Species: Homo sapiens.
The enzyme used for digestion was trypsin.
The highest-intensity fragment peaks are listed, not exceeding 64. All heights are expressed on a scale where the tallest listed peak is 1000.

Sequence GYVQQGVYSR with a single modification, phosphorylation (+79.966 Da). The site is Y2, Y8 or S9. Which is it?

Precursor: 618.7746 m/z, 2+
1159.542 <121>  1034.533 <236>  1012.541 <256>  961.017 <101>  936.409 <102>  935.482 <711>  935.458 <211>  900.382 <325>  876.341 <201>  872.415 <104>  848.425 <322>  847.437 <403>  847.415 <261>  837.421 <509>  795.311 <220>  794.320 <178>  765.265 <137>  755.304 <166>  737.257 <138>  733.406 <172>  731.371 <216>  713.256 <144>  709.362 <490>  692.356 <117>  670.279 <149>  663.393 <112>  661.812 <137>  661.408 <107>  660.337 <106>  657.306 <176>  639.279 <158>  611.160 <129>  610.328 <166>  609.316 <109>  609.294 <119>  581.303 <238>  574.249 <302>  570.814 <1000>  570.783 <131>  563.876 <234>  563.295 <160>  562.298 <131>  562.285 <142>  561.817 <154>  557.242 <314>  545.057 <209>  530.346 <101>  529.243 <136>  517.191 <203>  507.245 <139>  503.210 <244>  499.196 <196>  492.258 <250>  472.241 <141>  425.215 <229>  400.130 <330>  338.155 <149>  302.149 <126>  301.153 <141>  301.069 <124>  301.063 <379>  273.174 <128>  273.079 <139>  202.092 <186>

The signal assigned to b2 at 301.063, y6 at 709.362 and y7 at 837.421 is compatible with Y2 and not with Y8. Judged by b2 at 301.063, y6 at 709.362 and y7 at 837.421, the fit is to Y2 and not to S9. Y2 is the site: GY(+79.97)VQQGVYSR.

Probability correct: 99%
Annotation:
- y7, 837.42
- y6, 709.36
- b2, 301.06
- b3, 400.13
- y5, 581.30
- y3, 425.22
- b7-NH3, 795.31
- b7-H2O, 794.32
- y5-H2O, 563.30
- b6, 713.26